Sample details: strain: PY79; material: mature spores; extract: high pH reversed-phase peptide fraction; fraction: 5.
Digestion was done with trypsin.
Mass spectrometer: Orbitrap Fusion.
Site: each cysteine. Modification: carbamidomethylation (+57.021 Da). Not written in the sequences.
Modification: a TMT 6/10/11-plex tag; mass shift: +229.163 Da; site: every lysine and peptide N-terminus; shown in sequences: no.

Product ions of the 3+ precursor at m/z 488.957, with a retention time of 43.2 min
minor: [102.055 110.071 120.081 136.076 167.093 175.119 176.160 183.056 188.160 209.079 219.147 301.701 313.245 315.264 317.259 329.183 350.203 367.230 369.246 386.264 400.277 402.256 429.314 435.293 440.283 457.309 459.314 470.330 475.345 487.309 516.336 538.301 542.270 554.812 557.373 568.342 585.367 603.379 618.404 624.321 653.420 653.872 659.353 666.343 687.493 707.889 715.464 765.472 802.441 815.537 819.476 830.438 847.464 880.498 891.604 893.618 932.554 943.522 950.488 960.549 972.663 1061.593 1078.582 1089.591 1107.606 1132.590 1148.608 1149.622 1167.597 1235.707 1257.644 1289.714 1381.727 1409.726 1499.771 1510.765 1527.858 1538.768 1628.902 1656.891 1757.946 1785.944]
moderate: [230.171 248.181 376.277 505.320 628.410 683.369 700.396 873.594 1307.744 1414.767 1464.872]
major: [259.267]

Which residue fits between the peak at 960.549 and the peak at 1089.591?
Here the gap is 129.042, a match for glutamate (E) with its residue mass of 129.043.

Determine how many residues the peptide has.
The peptide has 8 residues.

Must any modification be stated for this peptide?
Modifications to report: none.

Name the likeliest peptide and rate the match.
RAQDFLEK (99%)

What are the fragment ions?
b4 = 700.396, whole tag = 230.171, y1 = 376.277, b4-NH3 = 683.369, y2 = 505.320, b5 = 847.464, imm F = 120.081, y3 = 618.404, y4 = 765.472, a6 = 932.554, b7 = 1089.591, b5-NH3 = 830.438, y7-H2O = 1061.593, b6 = 960.549, b3 = 585.367, y2-H2O = 487.309, a3 = 557.373, b2 = 457.309, b2-NH3 = 440.283, b3-NH3 = 568.342, a2 = 429.314, imm E = 102.055, b6-NH3 = 943.522, y5 = 880.498